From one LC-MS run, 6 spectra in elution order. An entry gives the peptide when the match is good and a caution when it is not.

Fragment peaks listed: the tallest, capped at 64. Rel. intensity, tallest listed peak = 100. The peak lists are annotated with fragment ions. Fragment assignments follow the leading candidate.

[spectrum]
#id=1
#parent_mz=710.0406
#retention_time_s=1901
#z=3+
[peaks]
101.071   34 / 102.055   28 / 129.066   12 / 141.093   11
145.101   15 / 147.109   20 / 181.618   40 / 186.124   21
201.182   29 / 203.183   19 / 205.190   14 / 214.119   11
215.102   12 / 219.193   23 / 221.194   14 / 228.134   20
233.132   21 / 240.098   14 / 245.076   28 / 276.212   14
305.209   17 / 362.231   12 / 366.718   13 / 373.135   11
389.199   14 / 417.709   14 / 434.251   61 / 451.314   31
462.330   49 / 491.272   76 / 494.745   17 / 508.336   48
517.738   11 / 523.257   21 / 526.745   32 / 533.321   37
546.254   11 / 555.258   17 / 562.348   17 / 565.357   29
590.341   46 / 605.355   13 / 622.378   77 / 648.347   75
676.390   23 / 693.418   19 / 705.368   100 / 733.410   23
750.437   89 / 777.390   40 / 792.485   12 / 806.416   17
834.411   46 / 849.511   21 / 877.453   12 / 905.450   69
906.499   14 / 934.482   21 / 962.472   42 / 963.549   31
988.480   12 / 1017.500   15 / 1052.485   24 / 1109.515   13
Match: no confident match

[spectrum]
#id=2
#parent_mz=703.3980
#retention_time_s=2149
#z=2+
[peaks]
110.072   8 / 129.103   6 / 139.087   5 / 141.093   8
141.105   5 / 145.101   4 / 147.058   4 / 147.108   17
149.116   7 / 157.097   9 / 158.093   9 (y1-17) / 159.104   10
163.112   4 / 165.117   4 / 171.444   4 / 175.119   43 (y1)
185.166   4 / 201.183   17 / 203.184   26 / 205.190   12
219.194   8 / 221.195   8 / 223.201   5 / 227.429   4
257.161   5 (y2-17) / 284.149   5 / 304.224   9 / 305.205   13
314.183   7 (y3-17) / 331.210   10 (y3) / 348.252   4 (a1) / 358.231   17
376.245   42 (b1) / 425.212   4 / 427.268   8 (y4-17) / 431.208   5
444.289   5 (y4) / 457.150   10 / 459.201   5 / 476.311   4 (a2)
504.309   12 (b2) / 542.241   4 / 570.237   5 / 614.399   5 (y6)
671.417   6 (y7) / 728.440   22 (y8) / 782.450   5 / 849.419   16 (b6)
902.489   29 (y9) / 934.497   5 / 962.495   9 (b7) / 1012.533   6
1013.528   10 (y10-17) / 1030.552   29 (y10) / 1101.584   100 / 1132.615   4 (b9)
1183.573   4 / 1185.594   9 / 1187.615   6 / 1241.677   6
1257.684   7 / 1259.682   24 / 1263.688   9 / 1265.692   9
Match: [iTRAQ8plex]-AQC[Propionamide]GGGLLGVR
Confidence: 90%
Alternative assignments: -
Mods: an iTRAQ 8-plex tag on the N-terminus and propionamide on C3
Precursor mass error: +0.0 ppm
Cleavages seen: 10 of 10
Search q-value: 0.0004
Stretches of unproven order: none

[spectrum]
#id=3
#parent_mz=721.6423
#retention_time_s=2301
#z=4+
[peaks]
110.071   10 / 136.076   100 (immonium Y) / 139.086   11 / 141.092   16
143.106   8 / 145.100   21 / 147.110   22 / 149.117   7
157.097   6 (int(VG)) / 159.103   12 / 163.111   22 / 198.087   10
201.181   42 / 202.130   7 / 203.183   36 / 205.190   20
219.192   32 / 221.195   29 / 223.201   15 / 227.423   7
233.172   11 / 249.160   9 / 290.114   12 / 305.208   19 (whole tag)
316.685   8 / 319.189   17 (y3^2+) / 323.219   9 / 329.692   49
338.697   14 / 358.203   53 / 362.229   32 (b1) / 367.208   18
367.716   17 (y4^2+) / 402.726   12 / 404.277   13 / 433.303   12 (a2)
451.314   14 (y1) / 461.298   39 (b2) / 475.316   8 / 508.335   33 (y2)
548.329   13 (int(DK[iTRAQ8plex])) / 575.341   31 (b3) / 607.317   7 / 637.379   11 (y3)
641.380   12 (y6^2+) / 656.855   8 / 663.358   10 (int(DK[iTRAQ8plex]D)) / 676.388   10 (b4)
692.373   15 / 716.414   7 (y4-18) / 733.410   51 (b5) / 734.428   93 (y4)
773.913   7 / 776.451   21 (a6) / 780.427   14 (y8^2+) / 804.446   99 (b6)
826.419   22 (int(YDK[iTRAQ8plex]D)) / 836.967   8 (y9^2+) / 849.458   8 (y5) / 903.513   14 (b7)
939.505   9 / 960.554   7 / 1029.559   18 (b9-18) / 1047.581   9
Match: [iTRAQ8plex]-GVNTGAVGSYIYDK[iTRAQ8plex]DPEGK[iTRAQ8plex] with an M+1 precursor
Confidence: 99%
Alternative assignments: -
Mods: an iTRAQ 8-plex tag on the N-terminus, an iTRAQ 8-plex tag on K14 and an iTRAQ 8-plex tag on K19
Cleavages seen: 15 of 18
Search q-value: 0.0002
Stretches of unproven order: G8-Y10, Y12-D13

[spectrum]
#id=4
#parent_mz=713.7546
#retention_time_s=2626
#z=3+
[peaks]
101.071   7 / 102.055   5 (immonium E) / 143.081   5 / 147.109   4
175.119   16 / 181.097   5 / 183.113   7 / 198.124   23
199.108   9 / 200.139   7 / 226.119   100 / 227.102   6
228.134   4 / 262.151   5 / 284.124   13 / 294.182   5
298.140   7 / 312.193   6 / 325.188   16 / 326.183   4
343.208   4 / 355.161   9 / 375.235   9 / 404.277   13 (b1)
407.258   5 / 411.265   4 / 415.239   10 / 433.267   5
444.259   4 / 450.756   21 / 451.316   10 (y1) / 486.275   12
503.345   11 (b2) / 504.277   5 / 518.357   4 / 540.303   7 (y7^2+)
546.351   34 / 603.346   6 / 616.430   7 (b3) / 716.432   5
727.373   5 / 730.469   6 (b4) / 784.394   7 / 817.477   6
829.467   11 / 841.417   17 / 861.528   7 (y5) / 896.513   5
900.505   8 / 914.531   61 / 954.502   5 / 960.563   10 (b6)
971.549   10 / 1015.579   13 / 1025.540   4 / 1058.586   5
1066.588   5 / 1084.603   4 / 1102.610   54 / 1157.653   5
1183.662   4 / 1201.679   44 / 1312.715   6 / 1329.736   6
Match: [iTRAQ8plex]-VVLNTEVM[Oxidation]APEAIK[iTRAQ8plex] with an M+1 precursor
Confidence: 60%
Alternative assignments: anything else (prob. 40%)

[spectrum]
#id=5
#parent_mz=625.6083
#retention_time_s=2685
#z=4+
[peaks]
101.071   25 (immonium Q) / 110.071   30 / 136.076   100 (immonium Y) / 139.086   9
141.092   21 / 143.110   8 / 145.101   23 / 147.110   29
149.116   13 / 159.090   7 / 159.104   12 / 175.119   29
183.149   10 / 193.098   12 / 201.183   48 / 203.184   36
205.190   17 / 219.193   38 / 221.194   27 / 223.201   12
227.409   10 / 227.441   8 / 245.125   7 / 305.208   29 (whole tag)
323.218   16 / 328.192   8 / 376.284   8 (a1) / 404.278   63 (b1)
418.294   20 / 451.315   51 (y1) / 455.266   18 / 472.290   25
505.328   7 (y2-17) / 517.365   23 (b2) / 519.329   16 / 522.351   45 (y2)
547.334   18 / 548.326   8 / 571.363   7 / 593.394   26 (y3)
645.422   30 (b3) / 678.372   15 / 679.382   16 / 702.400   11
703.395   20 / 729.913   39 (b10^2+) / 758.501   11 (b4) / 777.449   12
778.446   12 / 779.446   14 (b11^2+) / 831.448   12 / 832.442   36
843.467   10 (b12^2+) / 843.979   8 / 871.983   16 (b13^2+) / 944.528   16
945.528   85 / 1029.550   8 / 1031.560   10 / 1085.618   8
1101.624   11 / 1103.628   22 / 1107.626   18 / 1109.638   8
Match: [iTRAQ8plex]-VLQIVTNRDDVQGYAAK[iTRAQ8plex] with an M+1 precursor
Confidence: 99%
Alternative assignments: -
Mods: an iTRAQ 8-plex tag on the N-terminus and an iTRAQ 8-plex tag on K17
Cleavages seen: 11 of 16
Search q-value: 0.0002
Stretches of unproven order: V5-D10

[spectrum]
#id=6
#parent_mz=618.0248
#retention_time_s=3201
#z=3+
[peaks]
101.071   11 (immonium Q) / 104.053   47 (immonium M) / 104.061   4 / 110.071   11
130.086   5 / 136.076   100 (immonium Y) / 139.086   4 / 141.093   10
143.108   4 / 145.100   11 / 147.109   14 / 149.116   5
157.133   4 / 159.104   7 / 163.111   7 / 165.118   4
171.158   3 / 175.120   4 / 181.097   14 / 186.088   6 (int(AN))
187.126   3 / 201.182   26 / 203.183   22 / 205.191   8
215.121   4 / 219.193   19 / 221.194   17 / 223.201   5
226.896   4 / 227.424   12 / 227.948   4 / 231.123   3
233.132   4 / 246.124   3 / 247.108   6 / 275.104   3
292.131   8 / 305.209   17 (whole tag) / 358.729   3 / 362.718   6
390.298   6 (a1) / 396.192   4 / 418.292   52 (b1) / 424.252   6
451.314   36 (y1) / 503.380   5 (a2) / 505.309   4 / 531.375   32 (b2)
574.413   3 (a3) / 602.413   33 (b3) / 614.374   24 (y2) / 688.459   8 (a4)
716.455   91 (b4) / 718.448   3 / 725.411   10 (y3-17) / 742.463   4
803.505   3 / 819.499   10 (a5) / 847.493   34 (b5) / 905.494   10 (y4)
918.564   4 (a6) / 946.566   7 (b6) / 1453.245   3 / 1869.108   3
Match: [iTRAQ8plex]-LLANMVYQYK[iTRAQ8plex] with an M+1 precursor
Confidence: 99%
Alternative assignments: -
Mods: an iTRAQ 8-plex tag on the N-terminus and an iTRAQ 8-plex tag on K10
Cleavages seen: 8 of 9
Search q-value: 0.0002
Stretches of unproven order: Y7-Q8

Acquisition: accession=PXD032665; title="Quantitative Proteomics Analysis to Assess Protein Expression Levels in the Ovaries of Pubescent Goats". Taxonomy: Capra hircus. Sample details: strain: Anhui white goat; material: ovary; itraq mix: prepubertal and pubertal ovaries. Digestion: trypsin. Spectra from Q Exactive HF.